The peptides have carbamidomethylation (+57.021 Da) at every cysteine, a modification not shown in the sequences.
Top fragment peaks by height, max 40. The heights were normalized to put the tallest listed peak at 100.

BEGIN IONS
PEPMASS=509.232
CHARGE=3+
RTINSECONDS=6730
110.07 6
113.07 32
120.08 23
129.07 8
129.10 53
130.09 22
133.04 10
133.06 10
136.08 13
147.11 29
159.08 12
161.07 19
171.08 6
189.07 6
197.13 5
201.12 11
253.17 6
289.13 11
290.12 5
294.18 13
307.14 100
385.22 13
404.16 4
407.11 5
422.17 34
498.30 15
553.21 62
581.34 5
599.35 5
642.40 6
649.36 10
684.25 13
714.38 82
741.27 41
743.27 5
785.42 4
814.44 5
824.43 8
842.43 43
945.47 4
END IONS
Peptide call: LRDLTDAGMMDCK - 99%
Elemental formula: C60H104N18O22S3
Theoretical neutral mass: 1524.6735 Da
Species: Helicobacter pylori
Residues whose order the peaks leave open: L1-D3
Fragment annotation: 307.14 [y2]; 714.38 [b6]; 553.21 [y4]; 129.10 [y1-H2O]; 842.43 [b8]; 741.27 [y6]; 422.17 [y3]; 147.11 [y1]; 130.09 [y1-NH3]; 161.07 [GM-CO internal]; 498.30 [b4]; 684.25 [y5]; 385.22 [b3]; 289.13 [y2-H2O]; 133.04 [imm(C(cam))]; 129.07 [AG internal]; 824.43 [b8-H2O]; 189.07 [GM internal]; 253.17 [b2-NH3]; 407.11 [MDC internal]; 290.12 [y2-NH3]; 581.34 [b5-H2O]; 599.35 [b5]; 814.44 [a8]; 404.16 [y3-H2O]; 785.42 [b7]

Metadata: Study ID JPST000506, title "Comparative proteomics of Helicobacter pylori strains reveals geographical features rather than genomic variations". Digestion of the proteins employed trypsin.